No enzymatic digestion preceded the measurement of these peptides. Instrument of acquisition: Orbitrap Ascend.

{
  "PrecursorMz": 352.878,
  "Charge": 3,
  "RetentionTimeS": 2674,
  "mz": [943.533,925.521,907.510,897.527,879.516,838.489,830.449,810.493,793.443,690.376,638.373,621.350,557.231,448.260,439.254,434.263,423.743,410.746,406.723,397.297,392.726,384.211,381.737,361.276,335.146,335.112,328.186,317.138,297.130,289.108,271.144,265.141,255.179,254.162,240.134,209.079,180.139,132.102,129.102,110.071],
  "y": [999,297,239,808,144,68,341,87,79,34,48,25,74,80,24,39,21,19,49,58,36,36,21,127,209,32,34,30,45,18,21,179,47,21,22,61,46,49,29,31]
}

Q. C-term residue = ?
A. Leucine or isoleucine, L/I.

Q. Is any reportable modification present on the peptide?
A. No, none to report.

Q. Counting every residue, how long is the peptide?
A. It contains 9 residues.

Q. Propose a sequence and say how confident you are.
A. IPRDRISSL - confident

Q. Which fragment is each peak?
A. y1 at 132.102, b7-H2O(2+) at 410.746, y7(2+) at 423.743, b5-NH3 at 621.350, b5 at 638.373, y6 at 690.376, a7 at 810.493, b7 at 838.489, a8 at 897.527, b8-H2O at 907.510, b8 at 925.521, y8 at 943.533